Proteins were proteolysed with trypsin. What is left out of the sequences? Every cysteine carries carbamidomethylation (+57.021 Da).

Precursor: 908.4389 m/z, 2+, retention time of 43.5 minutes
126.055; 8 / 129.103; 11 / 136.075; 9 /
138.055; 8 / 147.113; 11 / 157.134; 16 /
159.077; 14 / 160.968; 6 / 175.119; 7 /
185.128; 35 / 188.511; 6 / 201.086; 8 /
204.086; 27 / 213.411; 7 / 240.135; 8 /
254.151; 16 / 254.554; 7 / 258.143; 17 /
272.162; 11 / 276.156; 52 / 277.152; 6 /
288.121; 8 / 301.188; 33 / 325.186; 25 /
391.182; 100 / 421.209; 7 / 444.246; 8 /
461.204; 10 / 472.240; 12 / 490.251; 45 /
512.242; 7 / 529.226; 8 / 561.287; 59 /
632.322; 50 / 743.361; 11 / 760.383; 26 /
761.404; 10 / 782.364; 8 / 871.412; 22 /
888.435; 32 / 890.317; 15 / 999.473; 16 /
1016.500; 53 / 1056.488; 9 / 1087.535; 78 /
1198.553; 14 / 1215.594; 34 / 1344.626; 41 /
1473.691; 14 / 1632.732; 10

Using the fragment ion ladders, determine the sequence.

Charge 2+ and m/z 908.4389 put the neutral mass of the precursor at 1814.863 Da.

y fragments, read from the C-terminus, starting with one water and one proton (19.018):
y1 147.113: +128.095 = K
y2 276.156: +129.043 = E
y3 391.182: +115.026 = D
y4 490.251: +99.069 = V
y5 561.287: +71.036 = A
y6 632.322: +71.035 = A
y7 760.383: +128.061 = Q
y8 888.435: +128.052 = Q
y9 1016.500: +128.065 = Q
y10 1087.535: +71.035 = A
y11 1215.594: +128.059 = Q
y12 1344.626: +129.032 = E
From the last y ion to the whole peptide (MH+): 471.24 = a gap of unknown composition

b ladder, starting at 1.007 for a proton, read from the N-terminus:
b2 185.128: +184.121 = possibly A + L/I
b3 272.162: +87.034 = S
b5 472.240: +200.078 = possibly A + E
b(n) 1056.488: +584.248 = a gap of unknown composition

Combined: (184.121 Da)S(200.078 Da)EQAQQQAAVDEK. These steps give only the mass of each gap.

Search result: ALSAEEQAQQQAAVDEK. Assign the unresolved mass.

184.121 = AL (calculated 184.121)
200.078 = AE (calculated 200.080)
Its calculated mass is 1814.865 Da, and the precursor gives 1814.863.

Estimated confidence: firm
Marked peaks: 391.182 is y3, 1087.535 is y10, 561.287 is y5, 1016.500 is y9, 276.156 is y2, 632.322 is y6, 490.251 is y4, 1344.626 is y12, 185.128 is b2, 1215.594 is y11, 888.435 is y8, 760.383 is y7, 325.186 is b4-H2O, 871.412 is y8-NH3, 258.143 is y2-H2O, 157.134 is a2, 254.151 is b3-H2O, 999.473 is y9-NH3, 159.077 is internal-SA, 1473.691 is y13, 472.240 is b5, 272.162 is b3, 129.103 is y1-H2O, 147.113 is y1, 743.361 is y7-NH3, 1056.488 is b10, 782.364 is b8-H2O, 444.246 is a5, 288.121 is internal-SAE, 201.086 is internal-AE